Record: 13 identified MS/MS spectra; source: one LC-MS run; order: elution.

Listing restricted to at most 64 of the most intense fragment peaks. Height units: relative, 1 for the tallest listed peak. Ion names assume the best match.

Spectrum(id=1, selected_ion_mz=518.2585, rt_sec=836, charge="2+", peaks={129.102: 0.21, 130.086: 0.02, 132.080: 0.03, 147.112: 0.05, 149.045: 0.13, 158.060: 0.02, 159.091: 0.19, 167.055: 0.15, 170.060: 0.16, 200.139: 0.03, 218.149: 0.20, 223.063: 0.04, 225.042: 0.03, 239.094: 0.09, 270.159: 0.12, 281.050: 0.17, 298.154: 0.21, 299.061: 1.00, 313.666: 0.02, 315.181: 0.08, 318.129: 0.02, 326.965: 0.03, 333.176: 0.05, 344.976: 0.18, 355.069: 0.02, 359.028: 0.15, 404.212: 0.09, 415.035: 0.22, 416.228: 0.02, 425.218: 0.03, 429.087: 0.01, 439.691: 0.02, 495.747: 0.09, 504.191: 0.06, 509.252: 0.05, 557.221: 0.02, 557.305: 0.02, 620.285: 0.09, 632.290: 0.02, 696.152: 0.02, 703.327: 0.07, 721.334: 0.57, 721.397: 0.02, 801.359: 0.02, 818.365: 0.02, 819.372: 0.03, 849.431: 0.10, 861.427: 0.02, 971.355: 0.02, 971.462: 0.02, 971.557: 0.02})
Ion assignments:
ion	m/z
y1-18	129.10
y1-17	130.09
y1	147.11
Imm-W	159.09
y2-18	200.14
y2	218.15
b2-17	298.15
b2	315.18
int(TTD)	318.13
y3	333.18
y4	404.21
b3	416.23
y8^2+	425.22
parent-18^2+	509.25
y6	620.29
y7	721.33
b7	818.37
y8	849.43
Proposed sequence: WKTTDADAK
Chance of being right: 99%
Modified residues: none
Calculated mass: 1034.5033 Da
Error: -0.8 ppm
Observed mass: 1034.502 Da

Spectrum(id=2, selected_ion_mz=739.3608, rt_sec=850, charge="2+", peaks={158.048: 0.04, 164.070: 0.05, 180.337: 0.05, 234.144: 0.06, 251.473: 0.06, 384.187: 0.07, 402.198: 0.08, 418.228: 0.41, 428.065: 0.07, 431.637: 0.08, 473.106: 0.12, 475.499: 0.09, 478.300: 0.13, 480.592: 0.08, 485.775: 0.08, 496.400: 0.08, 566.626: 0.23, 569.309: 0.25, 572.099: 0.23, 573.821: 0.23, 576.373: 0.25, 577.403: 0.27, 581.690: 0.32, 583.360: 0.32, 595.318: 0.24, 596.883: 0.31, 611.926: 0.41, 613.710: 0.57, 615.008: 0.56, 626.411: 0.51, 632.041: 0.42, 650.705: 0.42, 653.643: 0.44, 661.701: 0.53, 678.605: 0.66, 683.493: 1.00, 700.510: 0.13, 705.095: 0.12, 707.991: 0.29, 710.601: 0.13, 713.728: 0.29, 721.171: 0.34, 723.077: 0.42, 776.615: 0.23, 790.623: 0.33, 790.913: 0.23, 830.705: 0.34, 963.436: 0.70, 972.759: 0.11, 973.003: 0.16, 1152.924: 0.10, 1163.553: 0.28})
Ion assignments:
ion	m/z
y2	234.14
b4-18	384.19
b4	402.20
y4	418.23
y9	963.44
y11	1163.55
Proposed sequence: VSQSISNDQTPSSK
Chance of being right: 90%
Modified residues: none
Calculated mass: 1476.7056 Da
Error: +1.0 ppm
Observed mass: 1476.707 Da

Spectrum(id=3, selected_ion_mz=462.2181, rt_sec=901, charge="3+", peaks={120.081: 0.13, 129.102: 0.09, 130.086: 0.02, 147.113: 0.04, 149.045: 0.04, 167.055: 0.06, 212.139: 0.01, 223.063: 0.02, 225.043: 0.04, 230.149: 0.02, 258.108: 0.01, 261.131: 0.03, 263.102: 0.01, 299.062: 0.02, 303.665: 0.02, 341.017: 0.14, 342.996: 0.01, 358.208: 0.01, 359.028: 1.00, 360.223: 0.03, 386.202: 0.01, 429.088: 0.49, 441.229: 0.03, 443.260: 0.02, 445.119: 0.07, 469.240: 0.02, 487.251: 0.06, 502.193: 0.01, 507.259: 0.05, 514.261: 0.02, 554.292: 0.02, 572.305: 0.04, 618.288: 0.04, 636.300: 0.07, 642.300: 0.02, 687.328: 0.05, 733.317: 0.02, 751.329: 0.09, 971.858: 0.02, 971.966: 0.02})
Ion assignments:
ion	m/z
Imm-F	120.08
y1-18	129.10
y1-17	130.09
y1	147.11
b2-18	212.14
b2	230.15
b3	358.21
y3	360.22
int(KQE)	386.20
y4-64	443.26
b4-18	469.24
b4	487.25
y4	507.26
y5-64	572.31
y5-18	618.29
y5	636.30
y10^2+	642.30
y6-64	687.33
y6-18	733.32
y6	751.33
Proposed sequence: TKQEFDEM(+15.99)NVK
Chance of being right: 99%
Modified residues: oxidation on M8
Calculated mass: 1383.6340 Da
Error: -1.1 ppm
Observed mass: 1383.632 Da

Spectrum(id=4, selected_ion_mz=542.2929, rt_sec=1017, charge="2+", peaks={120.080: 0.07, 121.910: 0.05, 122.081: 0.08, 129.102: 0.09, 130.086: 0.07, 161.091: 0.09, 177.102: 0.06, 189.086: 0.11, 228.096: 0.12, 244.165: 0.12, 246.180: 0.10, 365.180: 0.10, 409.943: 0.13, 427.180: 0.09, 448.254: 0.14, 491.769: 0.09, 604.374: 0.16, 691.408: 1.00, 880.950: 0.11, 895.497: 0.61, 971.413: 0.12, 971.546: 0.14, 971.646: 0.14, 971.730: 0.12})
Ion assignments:
ion	m/z
Imm-F	120.08
y1-18	129.10
y1-17	130.09
a2	161.09
b2	189.09
b3-18	228.10
y8^2+	448.25
y9^2+	491.77
y5	604.37
y6	691.41
y8	895.50
Proposed sequence: TSGFSSITRK
Chance of being right: 90%
Modified residues: none
Calculated mass: 1082.5720 Da
Error: -0.7 ppm
Observed mass: 1082.571 Da

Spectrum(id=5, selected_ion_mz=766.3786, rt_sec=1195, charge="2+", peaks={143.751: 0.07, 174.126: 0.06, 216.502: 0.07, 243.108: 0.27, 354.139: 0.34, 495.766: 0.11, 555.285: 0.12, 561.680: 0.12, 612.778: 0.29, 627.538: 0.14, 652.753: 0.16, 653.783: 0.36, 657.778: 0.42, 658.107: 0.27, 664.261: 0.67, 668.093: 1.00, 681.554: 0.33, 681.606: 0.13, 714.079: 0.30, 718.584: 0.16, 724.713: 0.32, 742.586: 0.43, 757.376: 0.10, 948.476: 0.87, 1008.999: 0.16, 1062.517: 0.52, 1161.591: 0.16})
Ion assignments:
ion	m/z
b2	243.11
b3-17	354.14
parent-18^2+	757.38
y8	948.48
y9	1062.52
y10	1161.59
Proposed sequence: QNQVNPNAQDYIK
Chance of being right: 90%
Modified residues: none
Calculated mass: 1530.7427 Da
Error: -0.0 ppm
Observed mass: 1530.743 Da

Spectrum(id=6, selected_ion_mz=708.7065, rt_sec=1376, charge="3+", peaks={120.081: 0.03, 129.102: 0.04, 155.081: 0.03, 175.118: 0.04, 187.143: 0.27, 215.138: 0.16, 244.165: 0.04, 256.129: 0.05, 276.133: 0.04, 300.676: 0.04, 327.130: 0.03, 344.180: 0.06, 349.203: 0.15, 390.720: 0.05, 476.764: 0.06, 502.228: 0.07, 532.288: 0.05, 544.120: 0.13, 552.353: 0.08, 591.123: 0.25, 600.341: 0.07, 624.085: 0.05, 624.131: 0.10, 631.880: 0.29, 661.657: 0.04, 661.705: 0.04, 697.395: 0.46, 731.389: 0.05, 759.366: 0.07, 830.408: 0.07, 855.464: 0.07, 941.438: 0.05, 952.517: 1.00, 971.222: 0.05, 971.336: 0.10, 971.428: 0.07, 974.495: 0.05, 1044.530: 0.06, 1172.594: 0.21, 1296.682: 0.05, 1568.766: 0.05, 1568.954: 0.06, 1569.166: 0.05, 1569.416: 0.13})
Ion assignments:
ion	m/z
Imm-F	120.08
int(PG)	155.08
y1	175.12
a2	187.14
b2	215.14
int(PGT)	256.13
int(FQ)	276.13
y5^2+	300.68
b3	344.18
y6^2+	349.20
y7-18^2+	390.72
y9^2+	476.76
int(PEFQ)	502.23
y5	600.34
y6	697.40
y8	855.46
y9	952.52
b9	1044.53
b10	1172.59
Proposed sequence: TLEKPEFQAQPGTPPQLSR
Chance of being right: 90%
Modified residues: none
Calculated mass: 2123.1011 Da
Error: -1.6 ppm
Observed mass: 2123.098 Da

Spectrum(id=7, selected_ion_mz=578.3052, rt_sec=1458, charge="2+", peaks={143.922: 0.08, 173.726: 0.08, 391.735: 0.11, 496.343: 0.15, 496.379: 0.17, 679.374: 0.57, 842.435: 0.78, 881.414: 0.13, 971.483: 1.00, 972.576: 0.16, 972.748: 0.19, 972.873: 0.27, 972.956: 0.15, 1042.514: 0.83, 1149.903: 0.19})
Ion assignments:
ion	m/z
y6	679.37
y7	842.44
y8	971.48
y9	1042.51
Proposed sequence: LAEYNGFITK
Chance of being right: 90%
Modified residues: none
Calculated mass: 1154.5972 Da
Error: -1.1 ppm
Observed mass: 1154.596 Da

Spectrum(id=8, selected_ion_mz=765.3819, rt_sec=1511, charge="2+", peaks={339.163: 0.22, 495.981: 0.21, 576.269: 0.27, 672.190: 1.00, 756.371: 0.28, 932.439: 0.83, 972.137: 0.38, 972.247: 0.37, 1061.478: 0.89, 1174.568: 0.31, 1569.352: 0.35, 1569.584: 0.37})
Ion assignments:
ion	m/z
b3-17	339.16
y5	576.27
parent-18^2+	756.37
y8	932.44
y9	1061.48
y10	1174.57
Proposed sequence: QNILENELASNER
Chance of being right: 90%
Modified residues: none
Calculated mass: 1528.7481 Da
Error: +0.7 ppm
Observed mass: 1528.749 Da

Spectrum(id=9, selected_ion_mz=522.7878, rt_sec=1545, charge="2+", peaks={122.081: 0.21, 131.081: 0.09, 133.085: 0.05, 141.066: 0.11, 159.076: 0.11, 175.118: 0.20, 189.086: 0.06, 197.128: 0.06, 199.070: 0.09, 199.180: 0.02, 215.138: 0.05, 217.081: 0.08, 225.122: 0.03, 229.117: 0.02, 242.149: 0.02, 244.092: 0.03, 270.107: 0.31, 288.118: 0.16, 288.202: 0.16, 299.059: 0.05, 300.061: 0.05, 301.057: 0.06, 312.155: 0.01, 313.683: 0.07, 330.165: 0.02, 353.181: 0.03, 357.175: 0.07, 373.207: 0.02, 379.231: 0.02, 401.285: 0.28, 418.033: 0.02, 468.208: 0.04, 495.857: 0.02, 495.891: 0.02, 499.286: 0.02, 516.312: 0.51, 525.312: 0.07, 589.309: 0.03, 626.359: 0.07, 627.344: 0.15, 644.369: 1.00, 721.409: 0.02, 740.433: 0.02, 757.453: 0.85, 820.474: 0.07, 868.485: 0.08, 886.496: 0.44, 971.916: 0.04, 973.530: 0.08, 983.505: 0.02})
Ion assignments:
ion	m/z
a2	131.08
b2-18	141.07
b2	159.08
y1	175.12
int(SE-28)	189.09
int(SE-18)	199.07
int(SE)	217.08
int(DI)	229.12
int(LQ)	242.15
int(QD)	244.09
b3-18	270.11
b3	288.12
y2	288.20
int(SEL-18)	312.16
y5-18^2+	313.68
int(SEL)	330.17
int(LQD)	357.18
y6^2+	379.23
y3	401.29
y4-17	499.29
y4	516.31
y5-18	626.36
y5-17	627.34
y5	644.37
y6-17	740.43
y6	757.45
y7-18	868.49
y7	886.50
y8	973.53
Proposed sequence: ASELQDIIR
Chance of being right: 99%
Modified residues: none
Calculated mass: 1043.5611 Da
Error: -0.1 ppm
Observed mass: 1043.561 Da

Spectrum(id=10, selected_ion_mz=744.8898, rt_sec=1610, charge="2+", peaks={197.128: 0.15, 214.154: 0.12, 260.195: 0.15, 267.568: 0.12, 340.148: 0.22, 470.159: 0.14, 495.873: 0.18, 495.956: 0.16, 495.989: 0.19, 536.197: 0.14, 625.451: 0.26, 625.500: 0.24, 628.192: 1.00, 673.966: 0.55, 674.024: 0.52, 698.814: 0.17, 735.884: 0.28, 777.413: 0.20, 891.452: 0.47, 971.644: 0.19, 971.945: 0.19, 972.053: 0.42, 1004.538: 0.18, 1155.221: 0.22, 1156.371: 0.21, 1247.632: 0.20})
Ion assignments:
ion	m/z
a2	214.15
y2	260.20
b3-17	340.15
parent-18^2+	735.88
y7	777.41
y8	891.45
y9	1004.54
y11	1247.63
Proposed sequence: QLDQLNGEVTMLK
Chance of being right: 90%
Modified residues: none
Calculated mass: 1487.7654 Da
Error: -0.2 ppm
Observed mass: 1487.765 Da

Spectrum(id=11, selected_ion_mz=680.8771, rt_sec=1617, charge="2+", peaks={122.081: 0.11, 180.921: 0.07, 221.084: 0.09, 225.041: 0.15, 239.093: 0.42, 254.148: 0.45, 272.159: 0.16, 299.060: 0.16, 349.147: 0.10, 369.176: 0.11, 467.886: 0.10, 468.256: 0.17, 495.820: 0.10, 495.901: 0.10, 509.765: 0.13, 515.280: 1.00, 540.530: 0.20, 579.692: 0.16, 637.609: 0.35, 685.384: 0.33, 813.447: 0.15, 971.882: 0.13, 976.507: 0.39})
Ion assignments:
ion	m/z
b3-18	254.15
b3	272.16
int(YQG)	349.15
int(PGDV)	369.18
y5	515.28
y7	685.38
y8	813.45
y9	976.51
Proposed sequence: GTLLYQGIPGDVK
Chance of being right: 90%
Modified residues: none
Calculated mass: 1359.7398 Da
Error: -0.1 ppm
Observed mass: 1359.740 Da

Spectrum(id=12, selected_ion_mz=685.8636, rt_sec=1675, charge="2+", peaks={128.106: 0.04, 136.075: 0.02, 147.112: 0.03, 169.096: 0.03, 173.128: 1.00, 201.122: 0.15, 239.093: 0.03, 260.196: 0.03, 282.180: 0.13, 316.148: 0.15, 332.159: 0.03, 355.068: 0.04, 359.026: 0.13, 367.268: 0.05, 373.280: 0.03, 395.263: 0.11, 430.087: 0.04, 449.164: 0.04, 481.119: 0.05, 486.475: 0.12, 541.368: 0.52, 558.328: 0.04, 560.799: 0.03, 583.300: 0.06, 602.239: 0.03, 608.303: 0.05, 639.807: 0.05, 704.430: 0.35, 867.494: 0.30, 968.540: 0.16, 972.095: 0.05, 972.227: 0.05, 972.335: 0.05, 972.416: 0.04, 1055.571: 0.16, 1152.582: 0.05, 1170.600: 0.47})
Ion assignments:
ion	m/z
Imm-Y	136.08
y1	147.11
int(PA)	169.10
a2	173.13
b2	201.12
y2	260.20
int(PAL)	282.18
b3	316.15
int(YPA)	332.16
y3	373.28
int(PALI)	395.26
y5	541.37
y6	704.43
y7	867.49
y8	968.54
y9	1055.57
y10-18	1152.58
y10	1170.60
Proposed sequence: SIDSTYYPALIK
Chance of being right: 99%
Modified residues: none
Calculated mass: 1369.7129 Da
Error: -0.2 ppm
Observed mass: 1369.713 Da

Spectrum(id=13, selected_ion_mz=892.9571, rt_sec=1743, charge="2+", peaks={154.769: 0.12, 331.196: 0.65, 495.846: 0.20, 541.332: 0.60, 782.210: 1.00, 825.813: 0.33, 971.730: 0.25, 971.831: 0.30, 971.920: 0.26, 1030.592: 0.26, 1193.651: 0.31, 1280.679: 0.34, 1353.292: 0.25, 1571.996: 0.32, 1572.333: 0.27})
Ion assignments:
ion	m/z
y3	331.20
y5	541.33
y9	1030.59
y10	1193.65
y11	1280.68
Proposed sequence: TSSTQSYFTQLPLPSK
Chance of being right: 90%
Modified residues: none
Calculated mass: 1783.8992 Da
Error: +0.2 ppm
Observed mass: 1783.900 Da

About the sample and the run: Taxon: Spironucleus salmonicida. The sample: extract: native anti-HA co-immunoprecipitation eluate. The protein sample was treated with trypsin for digestion. MS/MS acquired on Orbitrap Fusion Lumos.